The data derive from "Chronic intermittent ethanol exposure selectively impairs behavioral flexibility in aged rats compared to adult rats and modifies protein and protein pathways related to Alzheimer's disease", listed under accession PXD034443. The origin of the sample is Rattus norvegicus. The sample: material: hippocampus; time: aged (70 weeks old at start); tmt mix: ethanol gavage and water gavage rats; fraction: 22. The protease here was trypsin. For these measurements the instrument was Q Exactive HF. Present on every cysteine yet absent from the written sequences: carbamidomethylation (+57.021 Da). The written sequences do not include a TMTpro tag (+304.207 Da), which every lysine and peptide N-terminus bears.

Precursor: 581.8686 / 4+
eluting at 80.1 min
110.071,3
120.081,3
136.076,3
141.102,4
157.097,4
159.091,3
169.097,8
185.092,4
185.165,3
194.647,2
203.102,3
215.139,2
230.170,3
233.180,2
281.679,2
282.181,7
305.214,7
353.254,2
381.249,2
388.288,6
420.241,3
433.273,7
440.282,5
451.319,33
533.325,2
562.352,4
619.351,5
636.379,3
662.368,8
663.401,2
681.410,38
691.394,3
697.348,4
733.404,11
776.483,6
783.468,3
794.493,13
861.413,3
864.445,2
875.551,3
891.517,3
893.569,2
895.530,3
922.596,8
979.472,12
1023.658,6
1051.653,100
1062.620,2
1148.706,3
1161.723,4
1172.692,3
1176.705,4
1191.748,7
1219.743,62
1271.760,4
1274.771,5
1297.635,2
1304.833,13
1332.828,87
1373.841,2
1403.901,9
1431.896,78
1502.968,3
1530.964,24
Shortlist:
1) QWKPALVVLTEK - 0.99
Modifications: only the fixed ones | Chemical formula: C91[13C]21H185N19[15N]6O26 | Theoretical neutral mass: 2323.4449 Da | Precursor error: +0.2 ppm | Explained intensity: 80% | Backbone bonds with an ion: 10 of 11 | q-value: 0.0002 | Organism: Rattus norvegicus | Measured neutral mass: 2323.445 Da
Interpreted peaks:
141.102 internal PA-CO
159.091 imm. W
169.097 internal PA
215.139 internal LT
281.679 y2-H2O^2
282.181 internal PAL
305.214 intact tag
381.249 internal PALV
433.273 b1
451.319 y1
562.352 y2-H2O
619.351 b2
663.401 y3-H2O
681.410 y3
776.483 y4-H2O
794.493 y4
875.551 y5-H2O
893.569 y5
1023.658 a3
1051.653 b3
1148.706 b4
1191.748 a5
1219.743 b5
1304.833 a6
1332.828 b6
1403.901 a7
1431.896 b7
1502.968 a8
1530.964 b8